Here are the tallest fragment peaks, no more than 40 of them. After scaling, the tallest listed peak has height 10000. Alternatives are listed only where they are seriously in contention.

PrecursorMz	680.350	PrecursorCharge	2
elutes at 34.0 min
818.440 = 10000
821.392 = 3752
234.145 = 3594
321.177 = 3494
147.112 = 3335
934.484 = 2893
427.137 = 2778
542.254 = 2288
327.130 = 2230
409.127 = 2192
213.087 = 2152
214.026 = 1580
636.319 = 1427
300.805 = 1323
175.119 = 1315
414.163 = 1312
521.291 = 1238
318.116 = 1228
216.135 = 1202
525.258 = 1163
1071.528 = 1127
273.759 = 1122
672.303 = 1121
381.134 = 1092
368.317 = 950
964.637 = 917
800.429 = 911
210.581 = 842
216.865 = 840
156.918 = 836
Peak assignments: y1 +K at 147.112 | y2 +S at 234.145 | y5 +YGA at 525.258 | y8 +PPV at 818.440 | b2 +PD at 213.087 | b3 +N at 327.130 | b4 +S at 414.163 | b5 +K at 542.254 | y2-H2O at 216.135 | y8-H2O at 800.429
First choice: PDNSKPPVYGASK (99%)
Theoretical neutral mass: 1358.6830 Da
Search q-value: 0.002

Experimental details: Sample from Rattus norvegicus. Conditions of this sample: strain: Sprague-Dawley; material: liver; treatment: none (standard diet alone); dose: 0 mg/kg body weight; medium: standard diet; time: 12 weeks. Proteolysis: trypsin. Note that the data were acquired on Q Exactive with HCD fragmentation.